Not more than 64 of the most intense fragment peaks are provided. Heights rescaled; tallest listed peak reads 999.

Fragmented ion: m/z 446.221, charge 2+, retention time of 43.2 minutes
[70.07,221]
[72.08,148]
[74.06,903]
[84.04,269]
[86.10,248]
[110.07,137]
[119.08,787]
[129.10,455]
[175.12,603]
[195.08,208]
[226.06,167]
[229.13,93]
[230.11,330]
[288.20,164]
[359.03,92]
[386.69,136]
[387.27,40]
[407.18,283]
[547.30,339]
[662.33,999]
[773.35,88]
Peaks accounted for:
ion	m/z
imm. V	72.08
a1	74.06
imm. Q-NH3	84.04
imm. L/I	86.10
y1	175.12
b2	230.11
y2	288.20
y6-H2O++	386.69
y3	387.27
y4	547.30
y5	662.33
y6-NH3	773.35
Best hit: TQDC[+57.0215]VIR (prob. 0.99)
Neutral mass: 890.427 Da

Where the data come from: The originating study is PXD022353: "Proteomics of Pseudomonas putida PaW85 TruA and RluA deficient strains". Sample: Pseudomonas putida KT2440. Protein digestion was performed with trypsin. Which instrument? LTQ Orbitrap XL.